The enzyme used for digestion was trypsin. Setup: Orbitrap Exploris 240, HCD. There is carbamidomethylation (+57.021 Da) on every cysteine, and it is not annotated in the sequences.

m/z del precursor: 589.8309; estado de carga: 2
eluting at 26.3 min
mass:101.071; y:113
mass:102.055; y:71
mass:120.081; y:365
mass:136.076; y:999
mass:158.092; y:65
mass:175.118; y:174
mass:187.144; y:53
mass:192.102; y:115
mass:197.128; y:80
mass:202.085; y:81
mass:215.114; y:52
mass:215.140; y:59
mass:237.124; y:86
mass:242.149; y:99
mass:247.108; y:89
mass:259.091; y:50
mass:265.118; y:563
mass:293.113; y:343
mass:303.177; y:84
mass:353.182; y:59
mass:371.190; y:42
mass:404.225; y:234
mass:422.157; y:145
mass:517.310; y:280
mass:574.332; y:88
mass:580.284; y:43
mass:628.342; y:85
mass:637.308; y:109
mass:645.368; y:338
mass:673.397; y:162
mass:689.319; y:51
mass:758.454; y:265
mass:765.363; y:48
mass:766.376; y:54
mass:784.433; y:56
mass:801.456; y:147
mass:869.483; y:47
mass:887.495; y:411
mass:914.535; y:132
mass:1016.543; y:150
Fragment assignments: 175.118 -> y1 +R; 574.332 -> y5; 673.397 -> y6 +V; 801.456 -> y7 +Q; 914.535 -> y8 +L; 265.118 -> b2 +YT; 158.092 -> y1-NH3; 784.433 -> y7-NH3; 247.108 -> b2-H2O; 237.124 -> a2; 101.071 -> Q immonium; 136.076 -> Y immonium
Rank 1: YTLQVNTIAR
Chance of being right: 0.99
Competing matches: nothing close
Modifications: none; Formula: C52H87N15O16; Calculated monoisotopic mass: 1177.6455 Da; Bond coverage: 5 of 9; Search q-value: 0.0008; Measured neutral mass: 1177.647 Da
Probably mixed in: YEELQITAGR, 2+, precursor 590.30. Ions: 293.113 -> b2; 303.177 -> y3; 404.225 -> y4; 422.157 -> b3; 517.310 -> y5; 645.368 -> y6; 758.454 -> y7; 887.495 -> y8